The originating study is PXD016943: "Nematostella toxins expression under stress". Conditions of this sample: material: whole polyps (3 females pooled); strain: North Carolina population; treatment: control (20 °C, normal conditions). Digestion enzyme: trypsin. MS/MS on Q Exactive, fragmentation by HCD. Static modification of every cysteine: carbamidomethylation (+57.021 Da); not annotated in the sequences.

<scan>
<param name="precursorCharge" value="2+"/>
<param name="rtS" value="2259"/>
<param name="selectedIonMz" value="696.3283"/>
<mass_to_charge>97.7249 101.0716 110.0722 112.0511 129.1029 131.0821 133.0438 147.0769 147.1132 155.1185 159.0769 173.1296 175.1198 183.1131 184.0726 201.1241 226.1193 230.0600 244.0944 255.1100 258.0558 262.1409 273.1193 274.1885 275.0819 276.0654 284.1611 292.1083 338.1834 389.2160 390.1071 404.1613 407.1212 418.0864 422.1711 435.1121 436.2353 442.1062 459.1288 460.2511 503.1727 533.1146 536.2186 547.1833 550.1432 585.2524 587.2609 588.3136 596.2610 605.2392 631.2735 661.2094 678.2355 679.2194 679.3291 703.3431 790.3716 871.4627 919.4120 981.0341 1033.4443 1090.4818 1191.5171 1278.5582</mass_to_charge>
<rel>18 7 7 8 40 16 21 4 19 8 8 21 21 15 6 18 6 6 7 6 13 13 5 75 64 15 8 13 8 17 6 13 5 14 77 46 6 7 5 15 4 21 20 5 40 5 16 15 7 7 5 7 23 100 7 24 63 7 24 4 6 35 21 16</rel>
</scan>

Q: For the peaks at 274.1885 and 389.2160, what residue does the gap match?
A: Observed 115.0275, residue mass 115.0269, matched to aspartate (D).

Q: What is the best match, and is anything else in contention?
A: ISTGNESDQADVR 0.99

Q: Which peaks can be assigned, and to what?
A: 175.1198 [y1], 274.1885 [y2], 389.2160 [y3], 460.2511 [y4], 588.3136 [y5], 703.3431 [y6], 790.3716 [y7], 919.4120 [y8], 1033.4443 [y9], 1090.4818 [y10], 1191.5171 [y11], 596.2610 [y11++], 1278.5582 [y12], 201.1241 [b2], 587.2609 [y11-H2O++], 631.2735 [y12-NH3++], 183.1131 [b2-H2O], 284.1611 [b3-H2O], 585.2524 [b6-NH3], 173.1296 [a2], 255.1100 [internal-TGN-H2O], 273.1193 [internal-TGN], 101.0716 [immonium Q]